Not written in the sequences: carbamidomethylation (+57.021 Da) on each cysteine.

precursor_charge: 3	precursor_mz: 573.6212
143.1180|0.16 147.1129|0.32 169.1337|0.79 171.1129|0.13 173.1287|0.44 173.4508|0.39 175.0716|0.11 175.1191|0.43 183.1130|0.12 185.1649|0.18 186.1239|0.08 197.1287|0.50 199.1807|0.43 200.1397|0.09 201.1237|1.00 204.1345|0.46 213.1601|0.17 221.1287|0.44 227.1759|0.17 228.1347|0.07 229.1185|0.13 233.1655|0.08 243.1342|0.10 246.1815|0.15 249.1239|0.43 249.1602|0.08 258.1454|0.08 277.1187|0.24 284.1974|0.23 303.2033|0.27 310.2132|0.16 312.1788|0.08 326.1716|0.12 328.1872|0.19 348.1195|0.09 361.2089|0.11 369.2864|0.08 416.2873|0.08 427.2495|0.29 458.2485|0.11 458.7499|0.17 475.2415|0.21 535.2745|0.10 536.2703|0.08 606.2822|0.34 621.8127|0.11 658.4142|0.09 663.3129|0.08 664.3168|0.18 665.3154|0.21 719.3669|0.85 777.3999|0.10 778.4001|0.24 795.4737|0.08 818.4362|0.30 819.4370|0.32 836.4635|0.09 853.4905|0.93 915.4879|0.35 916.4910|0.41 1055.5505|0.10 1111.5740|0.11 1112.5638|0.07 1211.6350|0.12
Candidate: VTFEMDSNHELIVGK - 0.99
PTMs: none; Molecular formula: C75H119N19O25S; Error: +4.2 ppm; Intensity explained: 21%; Cleavages seen: 9 of 14; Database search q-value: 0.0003; Protein: MFS transporter (HMPREF0397_1482, D5RE47); Position in protein: 74-88; Species: Fusobacterium nucleatum; Observed mass: 1717.842 Da
Explained peaks: y1 147.1129, a2 173.1287, b2-H2O 183.1130, y2-H2O 186.1239, b2 201.1237, y2 204.1345, y3 303.2033, y4 416.2873, y11++ 621.8127, y6 658.4142, y7 795.4737, y10 1111.5740
Probable second peptide in the scan: DLPVLMYHR/2 at m/z 572.30, with y1 175.1191, b2 229.1185, y2 312.1788, b3 326.1716, y3 475.2415, y4 606.2822, y5 719.3669, y6 818.4362, y7 915.4879

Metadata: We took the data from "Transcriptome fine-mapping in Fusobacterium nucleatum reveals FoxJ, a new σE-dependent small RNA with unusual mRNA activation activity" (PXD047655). Organism(s): Fusobacterium nucleatum subsp. nucleatum ATCC 23726. Conditions of this sample: strain: ATCC 23726; material: cells; genome: NZ_CP028109.1. Digestion was done with trypsin. Setup: Orbitrap Fusion, HCD.